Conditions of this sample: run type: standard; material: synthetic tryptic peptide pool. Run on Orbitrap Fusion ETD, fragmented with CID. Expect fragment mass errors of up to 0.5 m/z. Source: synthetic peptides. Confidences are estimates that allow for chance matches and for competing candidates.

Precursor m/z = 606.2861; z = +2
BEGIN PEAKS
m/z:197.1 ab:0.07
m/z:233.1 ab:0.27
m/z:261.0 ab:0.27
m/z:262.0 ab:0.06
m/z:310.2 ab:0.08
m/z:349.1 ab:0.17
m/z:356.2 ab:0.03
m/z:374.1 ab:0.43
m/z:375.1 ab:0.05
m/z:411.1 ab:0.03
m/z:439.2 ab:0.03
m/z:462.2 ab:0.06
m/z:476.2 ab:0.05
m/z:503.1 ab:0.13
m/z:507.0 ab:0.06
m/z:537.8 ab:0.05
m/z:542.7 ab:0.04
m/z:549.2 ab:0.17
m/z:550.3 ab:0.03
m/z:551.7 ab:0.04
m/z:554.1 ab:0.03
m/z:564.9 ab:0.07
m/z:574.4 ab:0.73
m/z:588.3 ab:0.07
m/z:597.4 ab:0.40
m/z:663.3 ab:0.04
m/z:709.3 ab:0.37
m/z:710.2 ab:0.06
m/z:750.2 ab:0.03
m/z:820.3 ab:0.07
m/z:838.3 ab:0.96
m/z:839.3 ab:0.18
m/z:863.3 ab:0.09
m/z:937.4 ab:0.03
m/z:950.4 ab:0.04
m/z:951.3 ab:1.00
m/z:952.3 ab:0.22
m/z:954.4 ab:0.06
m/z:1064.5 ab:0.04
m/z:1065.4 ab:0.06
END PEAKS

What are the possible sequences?
M[Oxidation]LLEC[Carbamidomethyl]SLSDK
Est. probability: 99%
Next best: -

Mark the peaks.
| m/z | ion |
|---|---|
| 233.1 | a2 |
| 261.0 | b2 |
| 349.1 | y3 |
| 356.2 | b3-H2O |
| 374.1 | b3 |
| 375.1 | b3 13C |
| 462.2 | y4 |
| 476.2 | y8++ |
| 503.1 | b4 |
| 549.2 | y5 |
| 550.3 | y5 13C |
| 597.4 | parent-H2O++ |
| 663.3 | b5 |
| 709.3 | y6 |
| 710.2 | y6 13C |
| 750.2 | b6 |
| 820.3 | y7-H2O |
| 838.3 | y7 |
| 839.3 | y7 13C |
| 863.3 | b7 |
| 950.4 | b8 |
| 951.3 | y8 |
| 952.3 | y8 13C |
| 1064.5 | y9 |
| 1065.4 | b9 |

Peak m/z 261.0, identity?
That peak, m/z 261.0, is b2: the first 2 residues (ML), charge 1+.

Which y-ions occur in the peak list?
y3, y4, y5, y6, y7, y8 and y9.

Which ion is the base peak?
The peak at m/z 951.3 comes from y8, that is, the last 8 residues (LECSLSDK), charge 1+.